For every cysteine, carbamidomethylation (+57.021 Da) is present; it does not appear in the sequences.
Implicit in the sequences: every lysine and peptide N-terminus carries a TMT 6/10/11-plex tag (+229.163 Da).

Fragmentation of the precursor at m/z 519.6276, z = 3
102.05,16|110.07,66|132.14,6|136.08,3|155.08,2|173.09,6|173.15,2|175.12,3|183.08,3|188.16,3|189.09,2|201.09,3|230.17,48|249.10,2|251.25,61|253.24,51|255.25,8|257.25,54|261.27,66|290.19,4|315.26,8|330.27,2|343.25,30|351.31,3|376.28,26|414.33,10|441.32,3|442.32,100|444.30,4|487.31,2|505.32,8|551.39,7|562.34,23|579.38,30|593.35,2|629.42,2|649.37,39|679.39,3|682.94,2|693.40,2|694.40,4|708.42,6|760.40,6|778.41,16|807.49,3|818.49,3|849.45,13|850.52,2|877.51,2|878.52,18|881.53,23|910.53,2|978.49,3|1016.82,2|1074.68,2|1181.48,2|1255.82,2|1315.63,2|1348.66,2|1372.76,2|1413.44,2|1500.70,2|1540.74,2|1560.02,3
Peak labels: [(376.28, "y1 +K"), (505.32, "y2 +E"), (562.34, "y3 +G"), (649.37, "y4 +S"), (778.41, "y5 +E"), (849.45, "y6 +A"), (978.49, "y7 +E"), (343.25, "b1 +L"), (442.32, "b2 +V"), (579.38, "b3 +H"), (290.19, "b3++"), (708.42, "b4 +E"), (487.31, "y2-H2O"), (760.40, "y5-H2O"), (315.26, "a1"), (414.33, "a2"), (551.39, "a3"), (173.09, "EA-CO internal"), (183.08, "EA-H2O internal"), (201.09, "EA internal"), (102.05, "E immonium"), (110.07, "H immonium"), (230.17, "cleaved tag")]
ID: LVHEAESGEK 0.99
Mods: only the fixed ones
Elemental formula: C62[13C]8H115N15[15N]2O22
Calculated mass: 1555.8612 Da
Mass error: -0.1 ppm
Bond coverage: 9 of 9
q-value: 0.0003
Protein's organism: Mytilus galloprovincialis
Order taken from the database: none

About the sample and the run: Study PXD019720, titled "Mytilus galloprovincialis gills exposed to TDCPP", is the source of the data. The specimen is from Mytilus galloprovincialis. The sample: run type: fraction series; material: gills; mixed conditions: control, solvent control (acetone) and TDCPP 10 µg/L at 7 and 28 days; extract: high pH reversed-phase peptide fraction; fraction: fraction 4. Protein cleavage by trypsin. Run on LTQ Orbitrap Elite.